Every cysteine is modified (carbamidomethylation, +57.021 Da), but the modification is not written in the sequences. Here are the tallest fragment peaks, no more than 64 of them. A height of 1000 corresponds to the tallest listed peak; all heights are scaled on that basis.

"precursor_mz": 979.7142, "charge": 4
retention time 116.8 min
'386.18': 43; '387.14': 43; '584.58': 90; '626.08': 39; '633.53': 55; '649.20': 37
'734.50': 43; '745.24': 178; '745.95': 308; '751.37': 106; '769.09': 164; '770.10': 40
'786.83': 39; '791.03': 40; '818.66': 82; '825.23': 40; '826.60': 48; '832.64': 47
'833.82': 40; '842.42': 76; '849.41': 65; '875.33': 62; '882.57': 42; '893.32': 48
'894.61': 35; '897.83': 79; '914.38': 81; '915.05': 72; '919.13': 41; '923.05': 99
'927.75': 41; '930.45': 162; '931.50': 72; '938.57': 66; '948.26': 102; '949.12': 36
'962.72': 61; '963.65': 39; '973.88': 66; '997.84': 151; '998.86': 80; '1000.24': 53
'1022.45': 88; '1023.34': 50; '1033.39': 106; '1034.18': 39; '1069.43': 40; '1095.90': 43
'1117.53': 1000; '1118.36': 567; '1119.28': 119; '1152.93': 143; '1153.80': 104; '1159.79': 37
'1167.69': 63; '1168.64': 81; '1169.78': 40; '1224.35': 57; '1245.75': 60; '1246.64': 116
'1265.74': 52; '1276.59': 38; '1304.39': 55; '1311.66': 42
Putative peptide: QDDSGSSSEESDSDGEAPAAVTSAQVIKPPLIFVDPNR (prob. 0.90)
Modified residues: none
Elemental formula: C164H259N45O66
Monoisotopic mass: 3914.8294 Da
Matched intensity: 40%
Cleavages seen: 11 of 37
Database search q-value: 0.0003
From protein: Treacle protein (TCOF1, Q13428)
Protein positions: 929-966
Fragment assignments:
'386.18': 43 (y3+); '387.14': 43 (?); '584.58': 90 (y10++); '626.08': 39 (?); '633.53': 55 (?); '649.20': 37 (?)
'734.50': 43 (?); '745.24': 178 (y21+++); '745.95': 308 (?); '751.37': 106 (?); '769.09': 164 (y22+++); '770.10': 40 (?)
'786.83': 39 (?); '791.03': 40 (?); '818.66': 82 (y14++); '825.23': 40 (?); '826.60': 48 (?); '832.64': 47 (?)
'833.82': 40 (?); '842.42': 76 (?); '849.41': 65 (?); '875.33': 62 (b9-H2O+); '882.57': 42 (?); '893.32': 48 (b9+)
'894.61': 35 (?); '897.83': 79 (?); '914.38': 81 (?); '915.05': 72 (?); '919.13': 41 (?); '923.05': 99 (?)
'927.75': 41 (?); '930.45': 162 (?); '931.50': 72 (?); '938.57': 66 (?); '948.26': 102 (y17++); '949.12': 36 (?)
'962.72': 61 (?); '963.65': 39 (?); '973.88': 66 (?); '997.84': 151 (y18++); '998.86': 80 (?); '1000.24': 53 (?)
'1022.45': 88 (b10+); '1023.34': 50 (b10+ iso1); '1033.39': 106 (y19++); '1034.18': 39 (?); '1069.43': 40 (?); '1095.90': 43 (?)
'1117.53': 1000 (y21++); '1118.36': 567 (?); '1119.28': 119 (?); '1152.93': 143 (y22++); '1153.80': 104 (?); '1159.79': 37 (?)
'1167.69': 63 (y10+); '1168.64': 81 (?); '1169.78': 40 (?); '1224.35': 57 (b12+); '1245.75': 60 (?); '1246.64': 116 (?)
'1265.74': 52 (?); '1276.59': 38 (?); '1304.39': 55 (?); '1311.66': 42 (?)

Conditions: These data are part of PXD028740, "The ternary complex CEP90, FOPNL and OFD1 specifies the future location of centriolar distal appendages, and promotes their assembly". Organism(s): Homo sapiens. Experimental condition: strain: HEK293 Flp-In T-REx; material: centrosome-nucleus complexes; extract: streptavidin pull-down (BioID). The protein sample was treated with trypsin for digestion. Setup: Orbitrap Fusion, CID. Expect fragment mass errors of up to 0.5 m/z.